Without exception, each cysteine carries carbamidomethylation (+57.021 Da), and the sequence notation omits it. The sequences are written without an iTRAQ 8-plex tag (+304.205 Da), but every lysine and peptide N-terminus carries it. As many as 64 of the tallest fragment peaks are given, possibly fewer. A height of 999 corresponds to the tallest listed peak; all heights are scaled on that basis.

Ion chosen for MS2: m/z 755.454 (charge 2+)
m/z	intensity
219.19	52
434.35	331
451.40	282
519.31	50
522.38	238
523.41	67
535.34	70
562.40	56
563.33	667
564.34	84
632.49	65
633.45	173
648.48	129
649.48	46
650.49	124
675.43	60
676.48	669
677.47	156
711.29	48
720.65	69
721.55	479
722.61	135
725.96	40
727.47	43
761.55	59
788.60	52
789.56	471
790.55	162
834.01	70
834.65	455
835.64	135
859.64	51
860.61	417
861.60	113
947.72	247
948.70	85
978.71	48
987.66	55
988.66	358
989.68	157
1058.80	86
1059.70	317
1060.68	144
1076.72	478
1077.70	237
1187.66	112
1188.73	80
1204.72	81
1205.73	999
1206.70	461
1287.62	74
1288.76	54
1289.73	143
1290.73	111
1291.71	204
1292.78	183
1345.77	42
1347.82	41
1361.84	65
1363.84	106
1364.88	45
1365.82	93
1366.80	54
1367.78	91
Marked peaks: {"y1 +K": 451.40, "y2 +A": 522.38, "y3 +Q": 650.49, "y4 +A": 721.55, "y5 +L": 834.65, "y6 +I": 947.72, "y7 +E": 1076.72, "b1 +E": 434.35, "b2 +E": 563.33, "b3 +I": 676.48, "b4 +L": 789.56, "b5 +A": 860.61, "b6 +Q": 988.66, "b7 +A": 1059.70, "y3-H2O": 632.49, "y3-NH3": 633.45, "y7-H2O": 1058.80, "a2": 535.34, "a3": 648.48, "a4": 761.55, "y2 iso1": 523.41, "b2 iso1": 564.34, "b3 iso1": 677.47, "y4 iso1": 722.61, "b4 iso1": 790.55, "y5 iso1": 835.64, "b5 iso1": 861.60, "y6 iso1": 948.70, "b6 iso1": 989.68, "b7 iso1": 1060.68, "y7 iso1": 1077.70}
Top hit: EEILAQAK (confidence 99%)
Formula: C53[13C]14H116N16[15N]2O20
Share of listed intensity explained: 67%
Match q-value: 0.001
Protein: Myosin-9 (Myh9, Q62812)
Precursor neutral mass: 1508.893 Da
Order taken from the database: none

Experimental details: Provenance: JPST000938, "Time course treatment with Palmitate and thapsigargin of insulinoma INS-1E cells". The sample material stems from Rattus rattus. Sample details: material: INS-1E insulinoma cells; strain: INS-1E. Proteins were subjected to digestion with trypsin. Recorded with CID fragmentation (instrument: LTQ Orbitrap Velos). Fragment masses are of low resolution, good to about 0.5 m/z.